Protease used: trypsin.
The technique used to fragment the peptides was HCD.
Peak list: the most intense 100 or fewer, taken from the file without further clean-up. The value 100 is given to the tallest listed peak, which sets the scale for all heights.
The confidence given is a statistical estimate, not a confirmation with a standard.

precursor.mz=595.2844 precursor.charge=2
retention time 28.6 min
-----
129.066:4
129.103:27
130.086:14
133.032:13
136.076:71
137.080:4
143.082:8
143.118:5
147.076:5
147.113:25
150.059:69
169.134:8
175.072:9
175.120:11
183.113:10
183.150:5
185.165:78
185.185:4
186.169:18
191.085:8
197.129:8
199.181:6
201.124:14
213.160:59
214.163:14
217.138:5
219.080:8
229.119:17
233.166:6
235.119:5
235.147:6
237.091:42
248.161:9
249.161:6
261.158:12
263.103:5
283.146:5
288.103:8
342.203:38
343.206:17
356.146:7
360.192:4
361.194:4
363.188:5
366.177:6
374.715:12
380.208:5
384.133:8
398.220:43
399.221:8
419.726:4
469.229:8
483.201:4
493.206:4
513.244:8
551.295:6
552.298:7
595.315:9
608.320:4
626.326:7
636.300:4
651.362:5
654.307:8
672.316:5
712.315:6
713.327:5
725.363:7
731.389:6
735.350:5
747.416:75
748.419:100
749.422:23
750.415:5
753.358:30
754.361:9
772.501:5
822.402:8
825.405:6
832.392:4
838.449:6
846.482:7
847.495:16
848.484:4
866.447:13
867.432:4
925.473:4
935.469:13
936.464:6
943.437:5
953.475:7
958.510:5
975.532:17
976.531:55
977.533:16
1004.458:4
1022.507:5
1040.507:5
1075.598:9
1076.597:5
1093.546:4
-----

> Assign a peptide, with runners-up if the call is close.
* LFHPEEISSM (0.99)

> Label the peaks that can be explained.
y1+ 150.059 | y2-H2O+ 219.080 | a2+ 233.166 | y2+ 237.091 | b2+ 261.158 | internal-PEE 356.146 | b3-H2O+ 380.208 | b3+ 398.220 | b3+ iso1 399.221 | internal-PEEI 469.229 | internal-HPEE 493.206 | a6+ 725.363 | b6-H2O+ 735.350 | b6+ 753.358 | b6+ iso1 754.361 | a7+ 838.449 | b7+ 866.447 | a8+ 925.473 | b8-H2O+ 935.469 | b8-H2O+ iso1 936.464 | b8+ 953.475 | b9+ 1040.507

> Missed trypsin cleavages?
Zero missed sites.

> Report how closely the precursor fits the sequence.
m/z calculated: 595.2815. Resulting error: +4.8 ppm.